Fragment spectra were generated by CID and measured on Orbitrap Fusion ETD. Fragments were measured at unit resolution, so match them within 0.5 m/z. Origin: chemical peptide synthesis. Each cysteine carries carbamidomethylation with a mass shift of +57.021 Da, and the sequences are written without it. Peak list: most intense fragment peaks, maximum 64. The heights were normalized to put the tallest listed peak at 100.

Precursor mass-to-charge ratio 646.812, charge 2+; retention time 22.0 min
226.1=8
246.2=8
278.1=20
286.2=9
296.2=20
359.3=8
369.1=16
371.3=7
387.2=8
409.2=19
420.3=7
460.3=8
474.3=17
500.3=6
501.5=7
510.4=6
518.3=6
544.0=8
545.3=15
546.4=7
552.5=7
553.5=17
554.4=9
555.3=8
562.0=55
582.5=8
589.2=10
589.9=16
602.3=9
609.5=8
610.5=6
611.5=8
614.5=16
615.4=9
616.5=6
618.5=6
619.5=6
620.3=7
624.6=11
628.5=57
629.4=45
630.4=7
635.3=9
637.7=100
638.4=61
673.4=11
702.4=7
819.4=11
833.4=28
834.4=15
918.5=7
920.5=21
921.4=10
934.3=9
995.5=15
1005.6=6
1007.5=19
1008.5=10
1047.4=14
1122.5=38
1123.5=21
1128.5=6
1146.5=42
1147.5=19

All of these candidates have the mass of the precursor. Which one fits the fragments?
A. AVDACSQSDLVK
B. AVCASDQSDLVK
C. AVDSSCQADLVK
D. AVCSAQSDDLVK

C (AVDSSCQADLVK). Count the b and y ions that match: 12 for A, 10 for B, 18 for C and 11 for D.

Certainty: almost certain
Annotation: prec-H2O++ = 637.7, y10++ = 562.0, b11 = 1146.5, y10 = 1122.5, y7 = 833.4, y10 13C = 1123.5, y8 = 920.5, y9 = 1007.5, b11 13C = 1147.5, y4 = 474.3, y7 13C = 834.4, y5 = 545.3, b10 = 1047.4, b8 = 819.4, y6 = 673.4, y9 13C = 1008.5, y8 13C = 921.4, y11-H2O++ or b6-H2O = 602.3, b3 = 286.2, b9 = 934.3, y3 = 359.3, b5 = 460.3, y2 = 246.2, y11++ = 611.5, y5 13C = 546.4, b6 = 620.3, b11-H2O = 1128.5